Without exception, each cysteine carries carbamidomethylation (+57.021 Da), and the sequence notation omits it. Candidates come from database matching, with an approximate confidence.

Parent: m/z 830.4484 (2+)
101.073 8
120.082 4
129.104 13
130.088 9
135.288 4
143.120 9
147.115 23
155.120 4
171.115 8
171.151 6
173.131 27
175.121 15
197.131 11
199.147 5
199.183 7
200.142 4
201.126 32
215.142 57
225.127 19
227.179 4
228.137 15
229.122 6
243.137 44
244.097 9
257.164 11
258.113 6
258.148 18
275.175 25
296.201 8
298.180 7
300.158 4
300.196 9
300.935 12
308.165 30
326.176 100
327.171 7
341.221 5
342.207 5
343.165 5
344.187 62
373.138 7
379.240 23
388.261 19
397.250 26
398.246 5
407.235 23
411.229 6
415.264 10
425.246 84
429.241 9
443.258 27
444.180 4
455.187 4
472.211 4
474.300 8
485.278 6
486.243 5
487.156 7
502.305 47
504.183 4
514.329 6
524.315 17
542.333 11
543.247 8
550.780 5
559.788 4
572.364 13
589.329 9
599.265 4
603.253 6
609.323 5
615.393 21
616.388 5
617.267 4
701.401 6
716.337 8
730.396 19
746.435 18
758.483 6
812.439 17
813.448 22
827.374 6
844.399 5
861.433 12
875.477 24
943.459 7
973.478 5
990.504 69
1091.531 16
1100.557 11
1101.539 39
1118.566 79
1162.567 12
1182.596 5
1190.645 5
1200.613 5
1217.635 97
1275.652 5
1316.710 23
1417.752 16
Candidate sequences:
  ELTVVQDEMLNIQK (99%)
Modifications: none | Formula: C71H122N18O25S | Precursor error: +16.5 ppm | Intensity explained: 71% | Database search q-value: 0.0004 | Protein: Uncharacterized protein (CKN69_01465, A0A2R7ZYL4) | Residues whose order the peaks leave open: E1-L2
Identified fragments:
101.073	imm Q
129.104	y1-H2O
130.088	y1-NH3
147.115	y1
171.151	internal-VV-CO
173.131	internal-TV-CO
199.147	internal-VV
200.142	internal-VQ-CO
201.126	internal-TV
215.142	a2
225.127	b2-H2O
228.137	internal-VQ
243.137	b2
244.097	internal-QD
257.164	y2-H2O
258.148	y2-NH3
275.175	y2
300.196	internal-TVV
326.176	b3-H2O
341.221	internal-LNI
343.165	internal-VQD
344.187	b3
373.138	internal-QDE
388.261	y3
415.264	a4
425.246	b4-H2O
429.241	y7-H2O^2
443.258	b4
472.211	internal-VQDE
485.278	y4-NH3
502.305	y4
504.183	internal-QDEM
524.315	b5-H2O
550.780	y9-H2O^2
559.788	y9^2
609.323	y10^2
615.393	y5
746.435	y6
875.477	y7
973.478	y8-NH3
990.504	y8
1100.557	y9-H2O
1101.539	y9-NH3
1118.566	y9
1200.613	y10-NH3
1217.635	y10
1316.710	y11
1417.752	y12

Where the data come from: The sample: material: bacterial cells; medium: meat simulation medium; time: exponential growth phase. Protein cleavage by trypsin. MS/MS on Q Exactive HF-X, fragmentation by HCD.